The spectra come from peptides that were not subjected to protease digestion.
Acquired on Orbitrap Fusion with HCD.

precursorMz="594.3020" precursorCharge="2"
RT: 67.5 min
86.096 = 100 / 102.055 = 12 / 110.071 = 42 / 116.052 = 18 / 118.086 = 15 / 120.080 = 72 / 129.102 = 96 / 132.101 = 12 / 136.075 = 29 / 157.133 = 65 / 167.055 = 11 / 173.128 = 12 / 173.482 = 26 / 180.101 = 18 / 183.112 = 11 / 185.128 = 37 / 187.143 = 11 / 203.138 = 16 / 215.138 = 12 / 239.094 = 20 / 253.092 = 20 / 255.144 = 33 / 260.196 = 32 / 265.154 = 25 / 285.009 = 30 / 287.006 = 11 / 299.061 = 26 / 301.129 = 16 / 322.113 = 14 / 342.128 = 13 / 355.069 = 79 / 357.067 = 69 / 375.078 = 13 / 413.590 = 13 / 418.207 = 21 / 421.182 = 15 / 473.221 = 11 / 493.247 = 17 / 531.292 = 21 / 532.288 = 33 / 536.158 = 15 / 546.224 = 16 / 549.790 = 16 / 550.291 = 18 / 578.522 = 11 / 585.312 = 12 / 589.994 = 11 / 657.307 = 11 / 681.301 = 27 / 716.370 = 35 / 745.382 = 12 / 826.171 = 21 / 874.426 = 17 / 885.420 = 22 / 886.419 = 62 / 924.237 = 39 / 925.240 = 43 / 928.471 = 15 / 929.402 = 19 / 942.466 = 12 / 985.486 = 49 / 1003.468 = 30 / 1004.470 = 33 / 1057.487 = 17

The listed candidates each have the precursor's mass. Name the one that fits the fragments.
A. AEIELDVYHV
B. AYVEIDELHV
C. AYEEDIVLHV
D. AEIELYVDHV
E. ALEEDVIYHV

E: ALEEDVIYHV. b and y ions with a match: 5 for A, 2 for B, 2 for C, 4 for D and 9 for E.

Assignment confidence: confident, 99%
Annotation: 86.096 imm L/I | 102.055 imm E | 110.071 imm H | 118.086 y1 | 136.075 imm Y | 157.133 a2 | 185.128 b2 | 255.144 y2 | 418.207 y3 | 531.292 y4 | 657.307 b6 | 745.382 y6 | 874.426 y7 | 1003.468 y8 | 1004.470 y8 isotope